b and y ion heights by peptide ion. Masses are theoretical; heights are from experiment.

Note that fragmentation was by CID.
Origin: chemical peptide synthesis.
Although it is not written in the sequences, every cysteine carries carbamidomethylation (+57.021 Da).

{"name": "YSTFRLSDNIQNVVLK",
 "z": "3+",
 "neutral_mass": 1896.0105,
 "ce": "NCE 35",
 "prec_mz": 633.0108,
 "peaks": [[251.103, 4, "b2"], [260.197, 3, "y2"], [350.721, 2, "y6^2"], [359.265, 3, "y3"], [407.263, 3, "y7^2"], [428.222, 1, "b7^2"], [458.334, 2, "y4"], [464.285, 2, "y8^2"], [485.735, 3, "b8^2"], [521.798, 2, "y9^2"], [542.757, 6, "b9^2"], [565.314, 2, "y10^2"], [572.377, 13, "y5"], [599.299, 11, "b10^2"], [621.856, 100, "y11^2"], [655.320, 3, "b5"], [663.328, 5, "b11^2"], [700.435, 43, "y6"], [720.349, 4, "b12^2"], [768.404, 2, "b6"], [769.884, 6, "b13^2"], [773.441, 13, "y13^2"], [813.519, 4, "y7"], [819.418, 6, "b14^2"], [823.965, 56, "y14^2"], [855.436, 3, "b7"], [867.481, 22, "y15^2"], [875.960, 5, "b15^2"], [927.562, 2, "y8"], [970.463, 2, "b8"], [1042.589, 2, "y9"], [1084.506, 4, "b9"], [1197.590, 2, "b10"]]}

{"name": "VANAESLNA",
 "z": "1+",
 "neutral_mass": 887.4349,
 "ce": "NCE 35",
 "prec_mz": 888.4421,
 "peaks": [[285.156, 2, "b3"], [356.193, 3, "b4"], [404.214, 3, "y4"], [485.235, 34, "b5"], [533.257, 10, "y5"], [572.267, 16, "b6"], [604.294, 10, "y6"], [685.352, 69, "b7"], [718.337, 18, "y7"], [789.374, 2, "y8"], [799.394, 100, "b8"]]}

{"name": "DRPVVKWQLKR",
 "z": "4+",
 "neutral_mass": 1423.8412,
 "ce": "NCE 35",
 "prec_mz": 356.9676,
 "peaks": [[175.119, 19, "y1"], [208.653, 3, "y3^2"], [244.150, 5, "y5^3"], [272.135, 19, "b2"], [284.166, 3, "b5^2"], [286.848, 10, "y6^3"], [303.214, 19, "y2"], [319.871, 21, "y7^3"], [348.214, 8, "b6^2"], [365.722, 71, "y5^2"], [369.188, 10, "b3"], [385.245, 27, "y9^3"], [416.298, 21, "y3"], [417.584, 14, "b10^3"], [429.769, 100, "y6^2"], [437.279, 5, "y10^3"], [441.253, 5, "b7^2"], [468.257, 78, "b4"], [479.303, 44, "y7^2"], [505.283, 3, "b8^2"], [528.837, 6, "y8^2"], [544.357, 14, "y4"], [567.325, 27, "b5"], [577.364, 5, "y9^2"], [695.420, 3, "b6"], [730.436, 25, "y5"]]}

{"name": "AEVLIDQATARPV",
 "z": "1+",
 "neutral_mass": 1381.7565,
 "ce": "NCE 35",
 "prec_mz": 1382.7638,
 "peaks": [[442.277, 1, "y4"], [526.324, 1, "b5"], [543.325, 2, "y5"], [614.362, 3, "y6"], [742.421, 100, "y7"], [769.409, 2, "b7"], [840.446, 6, "b8"], [857.448, 5, "y8"], [941.494, 1, "b9"], [970.532, 1, "y9"], [1012.531, 2, "b10"], [1083.616, 4, "y10"], [1168.632, 39, "b11"], [1182.684, 49, "y11"], [1265.685, 5, "b12"]]}